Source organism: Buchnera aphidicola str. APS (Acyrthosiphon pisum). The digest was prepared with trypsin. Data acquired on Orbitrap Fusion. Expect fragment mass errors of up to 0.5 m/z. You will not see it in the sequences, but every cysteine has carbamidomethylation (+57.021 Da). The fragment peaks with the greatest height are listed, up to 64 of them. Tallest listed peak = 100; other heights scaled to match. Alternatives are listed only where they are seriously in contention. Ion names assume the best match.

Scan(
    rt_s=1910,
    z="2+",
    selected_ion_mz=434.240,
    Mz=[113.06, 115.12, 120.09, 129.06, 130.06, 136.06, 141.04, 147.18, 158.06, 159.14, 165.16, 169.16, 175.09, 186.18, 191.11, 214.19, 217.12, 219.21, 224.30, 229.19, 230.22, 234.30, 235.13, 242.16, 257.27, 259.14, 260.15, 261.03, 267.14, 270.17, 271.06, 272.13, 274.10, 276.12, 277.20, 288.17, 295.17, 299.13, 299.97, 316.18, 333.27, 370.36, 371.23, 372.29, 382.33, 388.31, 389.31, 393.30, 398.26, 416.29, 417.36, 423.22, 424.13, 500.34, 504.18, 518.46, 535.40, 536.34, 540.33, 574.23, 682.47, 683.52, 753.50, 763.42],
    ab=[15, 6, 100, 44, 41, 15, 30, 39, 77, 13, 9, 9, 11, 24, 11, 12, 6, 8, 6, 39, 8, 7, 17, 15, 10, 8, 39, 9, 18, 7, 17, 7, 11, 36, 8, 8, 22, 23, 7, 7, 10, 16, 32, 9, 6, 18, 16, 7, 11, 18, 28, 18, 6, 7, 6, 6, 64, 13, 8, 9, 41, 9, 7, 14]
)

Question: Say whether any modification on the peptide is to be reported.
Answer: No reportable modification.

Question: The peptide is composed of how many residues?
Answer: Peptide length = 7 residues.

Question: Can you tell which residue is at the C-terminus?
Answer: It is lysine (K).

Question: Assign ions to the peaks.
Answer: y1 +K (147.18) | y2 +L (260.15) | y3 +Q (388.31) | y4 +F (535.40) | y5 +F (682.47) | y6 +A (753.50) | b2 +NA (186.18) | b3 +F (333.27) | y2-H2O (242.16) | y3-H2O (370.36) | y4-NH3 (518.46) | b2-NH3 (169.16) | b3-NH3 (316.18) | a2 (158.06) | Imm-F (120.09) | y4 13C (536.34) | y5 13C (683.52)

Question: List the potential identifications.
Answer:
1) NAFFQLK, probability 99%